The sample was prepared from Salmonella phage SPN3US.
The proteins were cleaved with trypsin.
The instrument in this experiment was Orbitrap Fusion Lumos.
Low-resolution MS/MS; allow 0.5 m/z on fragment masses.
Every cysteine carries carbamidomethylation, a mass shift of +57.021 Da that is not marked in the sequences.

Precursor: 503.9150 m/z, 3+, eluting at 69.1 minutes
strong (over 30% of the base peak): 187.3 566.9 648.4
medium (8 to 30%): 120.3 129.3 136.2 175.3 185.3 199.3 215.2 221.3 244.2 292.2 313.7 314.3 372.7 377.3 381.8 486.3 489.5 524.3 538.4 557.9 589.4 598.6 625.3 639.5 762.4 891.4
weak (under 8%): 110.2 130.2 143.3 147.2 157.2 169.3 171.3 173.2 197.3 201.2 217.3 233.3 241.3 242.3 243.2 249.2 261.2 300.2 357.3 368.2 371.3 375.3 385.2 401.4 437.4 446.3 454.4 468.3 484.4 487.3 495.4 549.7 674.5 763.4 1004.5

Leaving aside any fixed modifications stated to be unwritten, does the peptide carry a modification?
No, none.

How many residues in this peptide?
Its length is 13 residues.

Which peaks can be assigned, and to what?
175.3 is y1 +R | 377.3 is y3 +SD | 524.3 is y4 +F | 625.3 is y5 +T | 762.4 is y6 +H | 381.8 is y6(2+) | 891.4 is y7 +E | 446.3 is y7(2+) | 1004.5 is y8 +L | 538.4 is y9(2+) +A | 566.9 is y10(2+) +G | 648.4 is y11(2+) +Y | 215.2 is b2 +TL | 157.2 is y1-18 | 557.9 is y10-18(2+) | 639.5 is y11-18(2+) | 197.3 is b2-18 | 187.3 is a2 | 110.2 is imm H | 136.2 is imm Y | 763.4 is y6 13C

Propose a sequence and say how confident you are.
1) TLYGALEHTFSDR 99%

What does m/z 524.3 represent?
You are looking at y4 at m/z 524.3, which corresponds to the last 4 residues (FSDR), charge 1+.

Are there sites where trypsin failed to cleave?
No missed sites.